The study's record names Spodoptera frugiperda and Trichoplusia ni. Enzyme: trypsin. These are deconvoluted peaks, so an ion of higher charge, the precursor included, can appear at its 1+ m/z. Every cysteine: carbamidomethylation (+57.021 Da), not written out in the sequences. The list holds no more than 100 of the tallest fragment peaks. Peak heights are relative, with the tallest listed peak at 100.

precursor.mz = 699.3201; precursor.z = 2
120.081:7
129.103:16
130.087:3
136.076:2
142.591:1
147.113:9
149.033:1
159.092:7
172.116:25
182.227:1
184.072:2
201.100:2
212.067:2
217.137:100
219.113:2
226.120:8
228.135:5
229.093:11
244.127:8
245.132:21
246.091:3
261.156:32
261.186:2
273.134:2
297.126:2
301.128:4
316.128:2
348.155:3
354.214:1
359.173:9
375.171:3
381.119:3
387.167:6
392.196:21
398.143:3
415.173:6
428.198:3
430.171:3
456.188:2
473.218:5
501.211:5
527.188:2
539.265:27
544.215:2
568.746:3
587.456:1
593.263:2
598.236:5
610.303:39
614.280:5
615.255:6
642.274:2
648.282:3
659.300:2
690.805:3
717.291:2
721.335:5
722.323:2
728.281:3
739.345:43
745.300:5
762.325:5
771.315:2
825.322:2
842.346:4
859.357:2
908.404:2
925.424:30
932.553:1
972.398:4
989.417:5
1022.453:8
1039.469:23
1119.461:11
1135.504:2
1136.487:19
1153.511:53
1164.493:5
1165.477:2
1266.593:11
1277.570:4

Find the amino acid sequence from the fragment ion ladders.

The uncharged mass of the precursor at m/z 699.3201 (2+) is 1396.626 Da.

y series read C-terminus first; origin at water plus a proton (19.018):
y1 147.113: +128.095 = K
y2 261.156: +114.043 = N
y3 392.196: +131.040 = M
y4 539.265: +147.069 = F
y5 610.303: +71.038 = A
y6 739.345: +129.042 = E
y7 925.424: +186.079 = W
y8 1039.469: +114.045 = N
y9 1153.511: +114.042 = N
y10 1266.593: +113.082 = L/I
The whole peptide (MH+) lies 131.04 above the last y ion, matching M

b ions: N-terminus first, starting mass one proton (1.007):
b2 245.132: +244.125 = a mass that would fit F + P, or L/I + M
b3 359.173: +114.041 = N
b4 473.218: +114.045 = N
b5 659.300: +186.082 = W

Result: MLNNWEAFMNK, 1396.627 Da (calculated). The masses do not tell L from I, so that choice is not read from the ladders.

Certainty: very strong
Peak assignments: {"Imm-F": 120.08, "y1-H2O": 129.10, "y1-NH3": 130.09, "y1": 147.11, "Imm-W": 159.09, "int(NN-CO)": 201.10, "a2": 217.14, "int(AF)": 219.11, "int(LN)": 228.14, "int(NN)": 229.09, "y2-NH3": 244.13, "b2": 245.13, "int(MN)": 246.09, "y2": 261.16, "int(NW-CO)": 273.13, "int(NW)": 301.13, "int(WE)": 316.13, "int(EAF)": 348.16, "b3": 359.17, "y3-NH3": 375.17, "int(WEA)": 387.17, "y3": 392.20, "int(NNW)": 415.17, "int(NWE)": 430.17, "b4-NH3": 456.19, "b4": 473.22, "int(NWEA)": 501.21, "y4": 539.27, "int(NNWE)": 544.22, "y9-NH3++": 568.75, "y5": 610.30, "b5-NH3": 642.27, "b5": 659.30, "prec-NH3++": 690.81, "y6-H2O": 721.34, "y6-NH3": 722.32, "y6": 739.35, "b6-NH3": 771.32, "b7-NH3": 842.35, "y7-NH3": 908.40, "y7": 925.42, "b8-NH3": 989.42, "y8": 1039.47, "y9-H2O": 1135.50, "y9-NH3": 1136.49, "y9": 1153.51, "y10": 1266.59}